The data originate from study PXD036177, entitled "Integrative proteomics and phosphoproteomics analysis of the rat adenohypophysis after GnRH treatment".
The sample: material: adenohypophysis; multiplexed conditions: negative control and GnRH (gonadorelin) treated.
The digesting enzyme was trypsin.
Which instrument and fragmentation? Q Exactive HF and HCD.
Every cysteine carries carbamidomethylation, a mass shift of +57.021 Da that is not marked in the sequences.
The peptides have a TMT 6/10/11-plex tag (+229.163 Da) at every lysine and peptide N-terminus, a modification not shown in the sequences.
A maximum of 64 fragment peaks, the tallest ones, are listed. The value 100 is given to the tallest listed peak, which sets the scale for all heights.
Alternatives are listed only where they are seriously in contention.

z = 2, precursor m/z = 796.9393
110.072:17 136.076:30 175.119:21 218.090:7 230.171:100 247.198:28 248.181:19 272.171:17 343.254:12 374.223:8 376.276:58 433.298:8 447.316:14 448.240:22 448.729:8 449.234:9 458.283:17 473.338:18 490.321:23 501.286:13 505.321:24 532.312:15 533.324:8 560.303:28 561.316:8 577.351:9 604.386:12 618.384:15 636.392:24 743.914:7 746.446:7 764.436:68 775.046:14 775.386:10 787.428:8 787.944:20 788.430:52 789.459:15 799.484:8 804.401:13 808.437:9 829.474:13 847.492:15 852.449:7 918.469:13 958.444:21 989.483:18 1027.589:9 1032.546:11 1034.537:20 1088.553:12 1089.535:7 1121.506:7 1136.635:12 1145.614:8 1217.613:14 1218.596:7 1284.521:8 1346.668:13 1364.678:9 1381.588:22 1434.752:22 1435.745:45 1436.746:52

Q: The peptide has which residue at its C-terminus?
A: K = lysine.

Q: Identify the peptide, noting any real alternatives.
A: W(diox)LNENAVEK (0.90)

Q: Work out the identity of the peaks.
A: 230.171 cleaved tag | 376.276 y1 | 448.240 b1 | 505.321 y2 | 533.324 a2 | 561.316 b2 | 604.386 y3 | 787.944 precursor-18^2+ | 788.430 precursor-17^2+ | 789.459 y5 | 804.401 b4 | 918.469 b5 | 989.483 b6 | 1032.546 y7 | 1088.553 b7 | 1145.614 y8 | 1217.613 b8

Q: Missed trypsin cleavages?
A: No, none.

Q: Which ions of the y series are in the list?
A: y1, y2, y3, y5, y7 and y8.